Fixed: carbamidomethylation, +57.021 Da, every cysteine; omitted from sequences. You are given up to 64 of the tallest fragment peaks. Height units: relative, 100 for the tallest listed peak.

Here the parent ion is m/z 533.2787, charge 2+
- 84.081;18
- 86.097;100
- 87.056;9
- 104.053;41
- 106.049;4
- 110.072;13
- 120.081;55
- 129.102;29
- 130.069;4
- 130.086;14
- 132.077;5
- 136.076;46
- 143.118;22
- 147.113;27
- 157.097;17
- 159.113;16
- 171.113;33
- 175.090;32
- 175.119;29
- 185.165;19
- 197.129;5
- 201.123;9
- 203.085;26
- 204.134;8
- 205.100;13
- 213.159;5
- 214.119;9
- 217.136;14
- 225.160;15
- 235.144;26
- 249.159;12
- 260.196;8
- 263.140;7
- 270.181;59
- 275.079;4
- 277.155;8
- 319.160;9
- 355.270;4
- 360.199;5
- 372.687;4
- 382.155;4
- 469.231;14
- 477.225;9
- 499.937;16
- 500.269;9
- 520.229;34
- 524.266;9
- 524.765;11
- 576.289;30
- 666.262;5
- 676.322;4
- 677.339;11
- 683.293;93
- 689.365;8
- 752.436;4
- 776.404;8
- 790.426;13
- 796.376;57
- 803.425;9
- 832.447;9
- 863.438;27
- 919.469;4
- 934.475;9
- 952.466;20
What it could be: {"LGVIYCANR": "99%"}
Mods: only the fixed ones
Formula: C46H76N14O13S
Precursor error: -0.8 ppm
Bond coverage: 7 of 8
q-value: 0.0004
Source protein: acylaminoacyl-peptidase (PSYICH_LOCUS15112, A0A9P0GGJ1)
Location: 240-248
Taxon: Psylliodes chrysocephalus
Stretches of unproven order: A7-N8
Assigned peaks:
- 84.081;18 <n/a>
- 86.097;100 <imm L/I>
- 87.056;9 <imm N>
- 104.053;41 <n/a>
- 106.049;4 <n/a>
- 110.072;13 <n/a>
- 120.081;55 <n/a>
- 129.102;29 <internal GV-CO>
- 130.069;4 <n/a>
- 130.086;14 <n/a>
- 132.077;5 <n/a>
- 136.076;46 <imm Y>
- 143.118;22 <a2>
- 147.113;27 <n/a>
- 157.097;17 <internal GV>
- 159.113;16 <n/a>
- 171.113;33 <b2>
- 175.090;32 <n/a>
- 175.119;29 <y1>
- 185.165;19 <internal VI-CO>
- 197.129;5 <n/a>
- 201.123;9 <n/a>
- 203.085;26 <n/a>
- 204.134;8 <n/a>
- 205.100;13 <n/a>
- 213.159;5 <internal VI>
- 214.119;9 <n/a>
- 217.136;14 <n/a>
- 225.160;15 <n/a>
- 235.144;26 <n/a>
- 249.159;12 <internal IY-CO>
- 260.196;8 <n/a>
- 263.140;7 <n/a>
- 270.181;59 <b3>
- 275.079;4 <n/a>
- 277.155;8 <internal IY>
- 319.160;9 <n/a>
- 355.270;4 <n/a>
- 360.199;5 <y3>
- 372.687;4 <n/a>
- 382.155;4 <n/a>
- 469.231;14 <n/a>
- 477.225;9 <n/a>
- 499.937;16 <n/a>
- 500.269;9 <n/a>
- 520.229;34 <y4>
- 524.266;9 <n/a>
- 524.765;11 <precursor-NH3++>
- 576.289;30 <n/a>
- 666.262;5 <y5-NH3>
- 676.322;4 <n/a>
- 677.339;11 <n/a>
- 683.293;93 <y5>
- 689.365;8 <n/a>
- 752.436;4 <n/a>
- 776.404;8 <n/a>
- 790.426;13 <n/a>
- 796.376;57 <y6>
- 803.425;9 <n/a>
- 832.447;9 <n/a>
- 863.438;27 <n/a>
- 919.469;4 <n/a>
- 934.475;9 <n/a>
- 952.466;20 <y8>

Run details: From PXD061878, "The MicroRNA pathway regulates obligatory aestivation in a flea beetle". Taxonomy: Psylliodes chrysocephalus. Proteins were digested with trypsin. Instrument = Q Exactive; fragmentation = HCD.